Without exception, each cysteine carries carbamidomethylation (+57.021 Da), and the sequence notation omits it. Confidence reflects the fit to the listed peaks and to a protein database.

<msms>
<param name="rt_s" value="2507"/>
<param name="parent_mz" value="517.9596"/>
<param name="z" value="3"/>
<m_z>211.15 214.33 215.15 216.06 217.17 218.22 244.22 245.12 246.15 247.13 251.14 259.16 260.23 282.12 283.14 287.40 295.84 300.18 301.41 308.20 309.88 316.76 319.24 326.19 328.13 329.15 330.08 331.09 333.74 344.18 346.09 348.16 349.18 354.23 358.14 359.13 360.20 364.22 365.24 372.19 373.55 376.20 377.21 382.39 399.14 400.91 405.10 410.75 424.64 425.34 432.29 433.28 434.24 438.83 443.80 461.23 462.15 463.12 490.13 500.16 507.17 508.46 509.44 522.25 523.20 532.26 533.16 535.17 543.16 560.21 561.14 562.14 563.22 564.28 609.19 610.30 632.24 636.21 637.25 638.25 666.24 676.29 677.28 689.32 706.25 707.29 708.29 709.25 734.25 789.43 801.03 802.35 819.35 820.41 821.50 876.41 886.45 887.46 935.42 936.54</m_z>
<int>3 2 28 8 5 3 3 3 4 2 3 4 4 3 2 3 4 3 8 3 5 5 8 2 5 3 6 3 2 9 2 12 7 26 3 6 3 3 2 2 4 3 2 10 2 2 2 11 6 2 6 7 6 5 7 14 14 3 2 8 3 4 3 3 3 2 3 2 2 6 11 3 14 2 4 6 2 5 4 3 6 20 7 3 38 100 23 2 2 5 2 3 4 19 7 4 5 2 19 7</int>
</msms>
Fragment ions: {"y(6)": 676.29, "y(5)": 563.22, "b(9)++": 561.14, "b(6)++": 382.39, "y(3)": 319.24, "y(6) isotope": 677.28, "b(5)": 666.24, "y(4)": 432.29, "y(7)": 789.43, "y(8)": 886.45, "b(7)": 876.41, "y(5) isotope": 564.28, "b(4)": 535.17, "y(8) isotope": 887.46}
Putative peptide: KKYDMPIIMLTAK
Estimated confidence: 0.99
Modifications: none
Calculated monoisotopic mass: 1550.8564 Da
Error: +0.3 ppm
Intensity explained: 15%
Bonds covered: 7 of 12
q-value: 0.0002
Organism: Bacillus subtilis
Residues whose order the peaks leave open: K1-D4, T11-K13

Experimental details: In terms of species, the sample is from Bacillus subtilis subsp. subtilis NCIB 3610 = ATCC 6051 = DSM 10. Conditions of this sample: strain: NCIB 3610; material: pellicle biofilm cells; time: 32 h. Digestion was done with trypsin. The experiment used HCD for fragmentation. Fragments were measured at unit resolution, so match them within 0.5 m/z.